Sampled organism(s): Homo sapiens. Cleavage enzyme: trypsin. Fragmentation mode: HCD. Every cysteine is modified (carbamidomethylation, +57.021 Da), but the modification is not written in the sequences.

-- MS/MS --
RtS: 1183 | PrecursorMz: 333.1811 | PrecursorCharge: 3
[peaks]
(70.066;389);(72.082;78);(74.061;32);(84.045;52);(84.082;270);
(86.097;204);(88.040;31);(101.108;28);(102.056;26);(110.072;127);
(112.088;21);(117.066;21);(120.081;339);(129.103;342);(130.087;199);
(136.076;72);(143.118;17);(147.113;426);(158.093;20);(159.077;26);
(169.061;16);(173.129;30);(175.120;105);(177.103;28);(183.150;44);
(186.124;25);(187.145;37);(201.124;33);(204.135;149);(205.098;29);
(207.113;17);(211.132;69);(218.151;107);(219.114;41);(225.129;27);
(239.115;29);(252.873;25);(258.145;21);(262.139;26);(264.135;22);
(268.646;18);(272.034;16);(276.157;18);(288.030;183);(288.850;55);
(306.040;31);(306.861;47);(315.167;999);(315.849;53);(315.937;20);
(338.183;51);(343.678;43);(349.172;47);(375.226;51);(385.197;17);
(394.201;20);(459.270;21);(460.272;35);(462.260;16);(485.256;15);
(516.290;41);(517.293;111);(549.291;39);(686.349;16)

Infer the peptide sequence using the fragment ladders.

Precursor m/z = 333.1811, charge = 3+, neutral mass = 996.521 Da.

Here is the y series, read from the C-terminus and starting from water plus a proton (19.018):
y1 147.113: +128.095 = K
y2 262.139: +115.026 = D
y3 349.172: +87.033 = S
y4 462.260: +113.088 = L/I
y5 549.291: +87.031 = S
y6 686.349: +137.058 = H
Final y -> MH+: 311.18 = a stretch that the mass alone does not identify

The steps fix [gap 311.18]HSLSDK, where a mass stands for residues that they leave open. L stands for leucine or isoleucine, which have the same mass.

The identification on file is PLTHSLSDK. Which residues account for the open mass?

311.18: PLT, 311.185 by calculation
Its calculated mass is 996.524 Da, and the precursor gives 996.521.

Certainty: 0.99
Ions assigned: 147.113 y1 | 74.061 y1 2+ | 262.139 y2 | 349.172 y3 | 462.260 y4 | 549.291 y5 | 686.349 y6 | 343.678 y6 2+ | 394.201 y7 2+ | 225.129 b4 2+ | 268.646 b5 2+ | 129.103 y1-H2O | 130.087 y1-NH3 | 385.197 y7-H2O 2+ | 183.150 a2 | 338.183 internal-HSL | 70.066 immonium P | 84.082 immonium K-NH3 | 86.097 immonium L/I | 88.040 immonium D | 101.108 immonium K | 110.072 immonium H